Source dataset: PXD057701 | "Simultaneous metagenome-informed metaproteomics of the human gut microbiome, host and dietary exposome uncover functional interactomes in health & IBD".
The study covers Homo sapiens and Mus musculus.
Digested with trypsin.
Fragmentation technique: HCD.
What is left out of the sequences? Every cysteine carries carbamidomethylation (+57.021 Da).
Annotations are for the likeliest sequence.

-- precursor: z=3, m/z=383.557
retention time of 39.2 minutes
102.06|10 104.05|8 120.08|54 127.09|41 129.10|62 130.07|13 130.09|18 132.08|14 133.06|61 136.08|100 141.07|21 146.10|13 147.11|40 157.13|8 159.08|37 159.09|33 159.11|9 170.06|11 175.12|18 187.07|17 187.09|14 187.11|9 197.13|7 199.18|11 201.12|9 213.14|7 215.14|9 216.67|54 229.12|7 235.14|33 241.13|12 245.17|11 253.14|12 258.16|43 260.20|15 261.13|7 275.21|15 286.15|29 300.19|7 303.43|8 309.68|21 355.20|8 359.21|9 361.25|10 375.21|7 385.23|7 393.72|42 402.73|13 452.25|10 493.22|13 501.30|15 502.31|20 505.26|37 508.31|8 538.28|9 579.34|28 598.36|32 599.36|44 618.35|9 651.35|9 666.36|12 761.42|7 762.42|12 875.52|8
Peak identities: 133.06 -> y_1 +N; 505.26 -> b_5; 253.14 -> b_5++; 618.35 -> b_6 +L; 309.68 -> b_6++; 359.21 -> b_7++ +V; 402.73 -> b_8++ +S; 452.25 -> b_9++ +V; 229.12 -> y_2-NH3; 393.72 -> b_8-H2O++
Ranked matches:
1. RPGGHLVSVLN [99%]
Calculated monoisotopic mass: 1147.6462 Da; Explained intensity: 17%; Cleavages seen: 6 of 10; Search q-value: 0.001; Species: Mus musculus; Observed mass: 1147.649 Da; Termini: one end was not made by the enzyme; Stretches of unproven order: R1-H5